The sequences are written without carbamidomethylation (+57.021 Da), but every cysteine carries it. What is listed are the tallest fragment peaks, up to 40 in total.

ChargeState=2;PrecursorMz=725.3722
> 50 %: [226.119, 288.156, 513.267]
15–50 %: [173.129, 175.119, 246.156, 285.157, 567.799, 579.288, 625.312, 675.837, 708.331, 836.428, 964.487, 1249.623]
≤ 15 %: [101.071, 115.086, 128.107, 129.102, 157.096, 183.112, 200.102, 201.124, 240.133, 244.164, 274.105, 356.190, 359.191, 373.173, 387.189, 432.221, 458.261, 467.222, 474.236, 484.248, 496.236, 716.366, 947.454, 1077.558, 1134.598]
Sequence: VTDGLQKEFGEAR 99%
Calculated mass: 1448.7260 Da
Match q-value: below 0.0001
Source protein: Pyruvate dehydrogenase E1 component, beta subunit (FRAAL0070, Q0RUI7)
Position in protein: 65-77
Order taken from the database: G10-E11
Fragment matches: imm(Q) 101.071; a2 173.129; y1 175.119; b2-H2O 183.112; b2 201.124; y2 246.156; internal TDG 274.105; a3 288.156; b4 373.173; internal TDGL 387.189; y4 432.221; y8-NH3 2+ 474.236; y10 2+ 567.799; y5 579.288; y11 2+ 625.312; y12 2+ 675.837; y6 708.331; p-H2O 2+ 716.366; y7 836.428; y8-NH3 947.454; y8 964.487; y10 1134.598; y11 1249.623

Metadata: The sample was obtained from Frankia alni ACN14a. Conditions of this sample: strain: ACN14a. The peptides come from proteins digested with trypsin. Measurements were performed with Q Exactive as the instrument.